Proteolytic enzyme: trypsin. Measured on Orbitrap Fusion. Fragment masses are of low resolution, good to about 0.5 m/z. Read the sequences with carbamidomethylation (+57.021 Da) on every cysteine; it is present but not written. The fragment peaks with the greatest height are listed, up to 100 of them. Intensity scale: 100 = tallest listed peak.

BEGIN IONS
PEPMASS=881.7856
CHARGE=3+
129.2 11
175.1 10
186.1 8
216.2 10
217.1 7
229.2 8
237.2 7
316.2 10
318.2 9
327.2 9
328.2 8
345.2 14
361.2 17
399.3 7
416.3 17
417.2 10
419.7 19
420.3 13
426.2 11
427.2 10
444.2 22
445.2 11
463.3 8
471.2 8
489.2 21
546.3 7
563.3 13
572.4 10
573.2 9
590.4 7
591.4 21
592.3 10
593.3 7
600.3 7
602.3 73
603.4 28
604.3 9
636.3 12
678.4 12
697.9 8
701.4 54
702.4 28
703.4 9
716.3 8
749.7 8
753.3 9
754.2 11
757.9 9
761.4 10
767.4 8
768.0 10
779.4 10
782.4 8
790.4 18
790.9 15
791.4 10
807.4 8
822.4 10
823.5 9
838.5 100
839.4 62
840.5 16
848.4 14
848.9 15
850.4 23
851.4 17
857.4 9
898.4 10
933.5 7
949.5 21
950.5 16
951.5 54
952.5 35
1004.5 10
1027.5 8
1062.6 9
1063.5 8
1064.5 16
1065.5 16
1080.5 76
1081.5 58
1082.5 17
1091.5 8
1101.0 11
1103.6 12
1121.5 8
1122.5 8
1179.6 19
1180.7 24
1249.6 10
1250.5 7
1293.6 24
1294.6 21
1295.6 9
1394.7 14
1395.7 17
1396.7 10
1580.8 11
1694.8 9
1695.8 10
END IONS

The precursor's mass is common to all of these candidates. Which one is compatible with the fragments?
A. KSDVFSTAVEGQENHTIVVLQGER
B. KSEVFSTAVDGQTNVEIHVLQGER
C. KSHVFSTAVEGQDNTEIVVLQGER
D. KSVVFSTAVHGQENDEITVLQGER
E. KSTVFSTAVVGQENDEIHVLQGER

KSEVFSTAVDGQTNVEIHVLQGER, option B.

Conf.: firm
Annotation:
175.1 y1
361.2 y3
489.2 y4
602.3 y5
701.4 y6
838.5 y7
419.7 y7++
951.5 y8
1080.5 y9
1179.6 y10
590.4 y10++
1293.6 y11
1394.7 y12
697.9 y12++
790.4 y14++
1694.8 y15
848.4 y15++
1027.5 y19++
1101.0 y20++
767.4 y21+++
216.2 b2
345.2 b3
444.2 b4
591.4 b5
678.4 b6
779.4 b7
850.4 b8
949.5 b9
1064.5 b10
1121.5 b11
1249.6 b12
782.4 b15++
471.2 y4-H2O
1062.6 y9-H2O
1091.5 y20-H2O++
327.2 b3-H2O
1103.6 b11-H2O
563.3 a5
822.4 a8
592.3 b5 iso1
603.4 y5 iso1
702.4 y6 iso1
839.4 y7 iso1
950.5 b9 iso1
952.5 y8 iso1
1081.5 y9 iso1
1250.5 b12 iso1
1294.6 y11 iso1
1695.8 y15 iso1